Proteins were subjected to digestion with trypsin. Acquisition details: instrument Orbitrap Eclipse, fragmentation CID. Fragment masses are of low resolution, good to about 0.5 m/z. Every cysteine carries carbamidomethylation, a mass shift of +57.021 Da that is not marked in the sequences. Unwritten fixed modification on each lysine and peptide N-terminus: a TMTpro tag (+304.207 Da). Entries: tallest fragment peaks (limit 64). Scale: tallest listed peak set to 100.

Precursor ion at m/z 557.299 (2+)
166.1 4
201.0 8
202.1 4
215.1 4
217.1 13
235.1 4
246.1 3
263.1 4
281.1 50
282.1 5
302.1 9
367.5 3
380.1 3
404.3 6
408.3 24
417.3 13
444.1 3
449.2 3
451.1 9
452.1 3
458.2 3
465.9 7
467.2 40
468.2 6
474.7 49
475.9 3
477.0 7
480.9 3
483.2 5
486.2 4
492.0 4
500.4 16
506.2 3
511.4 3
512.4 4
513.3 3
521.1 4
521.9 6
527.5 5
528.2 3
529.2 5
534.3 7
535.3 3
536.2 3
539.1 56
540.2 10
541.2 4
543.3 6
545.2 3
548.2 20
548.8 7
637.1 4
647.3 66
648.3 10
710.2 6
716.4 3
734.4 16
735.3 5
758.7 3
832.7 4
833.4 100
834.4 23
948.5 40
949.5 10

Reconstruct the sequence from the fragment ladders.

At charge 2+, a precursor m/z of 557.299 gives a neutral mass of 1112.583 Da.

Starting from water plus a proton (19.018), the y series reads from the C-terminus:
y1 166.1: +147.1 = F
y2 281.1: +115.0 = D
y3 380.1: +99.0 = V
y4 467.2: +87.1 = S
y6 710.2: +243.0 = a gap (could be D + Q, or E + N, or G + W, or R + S, in either order)
Taking the last y ion from MH+ leaves 403.4 = V with the terminal +304.21

b ladder, read from the N-terminal end, beginning with a proton (1.007):
b1 404.3: +403.3 = V with the terminal +304.21
b3 647.3: +243.0 = a gap (could be D + Q, or E + N, or G + W, or R + S, in either order)
b4 734.4: +87.1 = S
b5 833.4: +99.0 = V
b6 948.5: +115.1 = D
Taking water and the last b ion from MH+ leaves 147.1 = F

The steps fix V[243.0]SVDF, where a mass stands for residues that they leave open.

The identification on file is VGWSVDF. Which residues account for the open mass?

Gap 243.0 -> GW (243.101)
Total: 1112.583 Da calculated, 1112.583 Da from the precursor.

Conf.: 98%
Labelled peaks:
ion	m/z
y1	166.1
y2-H2O	263.1
y2	281.1
y3	380.1
b1	404.3
y4-H2O	449.2
y4	467.2
y4 13C	468.2
precursor-H2O++	548.2
b3	647.3
b3 13C	648.3
y6	710.2
b4-H2O	716.4
b4	734.4
b4 13C	735.3
b5	833.4
b5 13C	834.4
b6	948.5
b6 13C	949.5